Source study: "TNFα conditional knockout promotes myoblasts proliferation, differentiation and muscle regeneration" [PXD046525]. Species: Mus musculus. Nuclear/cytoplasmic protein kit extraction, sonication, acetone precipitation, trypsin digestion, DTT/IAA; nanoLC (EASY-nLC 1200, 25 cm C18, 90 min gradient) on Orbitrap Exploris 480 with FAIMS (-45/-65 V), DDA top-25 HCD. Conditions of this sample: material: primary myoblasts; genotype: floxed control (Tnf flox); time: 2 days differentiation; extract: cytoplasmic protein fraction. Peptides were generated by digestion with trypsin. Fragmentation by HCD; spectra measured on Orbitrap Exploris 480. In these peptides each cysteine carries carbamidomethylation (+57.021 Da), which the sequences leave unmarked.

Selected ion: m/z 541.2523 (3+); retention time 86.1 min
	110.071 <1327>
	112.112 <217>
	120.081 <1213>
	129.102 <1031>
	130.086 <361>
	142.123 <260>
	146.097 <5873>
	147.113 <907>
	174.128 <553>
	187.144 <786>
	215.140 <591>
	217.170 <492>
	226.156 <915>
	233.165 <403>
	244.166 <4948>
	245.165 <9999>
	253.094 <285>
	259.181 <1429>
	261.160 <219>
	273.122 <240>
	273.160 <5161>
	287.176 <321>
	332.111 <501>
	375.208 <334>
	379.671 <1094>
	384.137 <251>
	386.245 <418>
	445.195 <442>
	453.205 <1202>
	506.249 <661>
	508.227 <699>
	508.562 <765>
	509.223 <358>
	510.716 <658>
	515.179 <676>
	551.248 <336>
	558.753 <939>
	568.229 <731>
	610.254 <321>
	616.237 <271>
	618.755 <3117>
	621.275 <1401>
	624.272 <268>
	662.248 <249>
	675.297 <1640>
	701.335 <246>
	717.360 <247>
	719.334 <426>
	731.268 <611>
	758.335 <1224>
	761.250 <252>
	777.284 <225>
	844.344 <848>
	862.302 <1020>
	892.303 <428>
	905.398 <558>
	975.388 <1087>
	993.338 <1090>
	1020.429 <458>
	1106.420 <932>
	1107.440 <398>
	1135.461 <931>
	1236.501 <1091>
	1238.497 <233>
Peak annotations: 147.113 y1, 244.166 y2, 375.208 y3, 506.249 y4, 621.275 y5, 758.335 y6, 379.671 y6^2+, 905.398 y7, 453.205 y7^2+, 1020.429 y8, 510.716 y8^2+, 1135.461 y9, 568.229 y9^2+, 1236.501 y10, 618.755 y10^2+, 675.297 y11^2+, 273.160 b2, 386.245 b3, 558.753 b9^2+, 624.272 b10^2+, 129.102 y1-H2O, 130.086 y1-NH3, 226.156 y2-H2O, 245.165 a2, 187.144 internal-IT-CO, 215.140 internal-IT, 233.165 internal-FI-CO, 253.094 internal-HD, 261.160 internal-FI, 332.111 internal-TDD, 384.137 internal-HDM, 445.195 internal-ITDD, 110.071 immonium H, 120.081 immonium F
Best match: (+26)-VFITDDFHDMMPK (confidence 0.80) / anything else (confidence 0.20)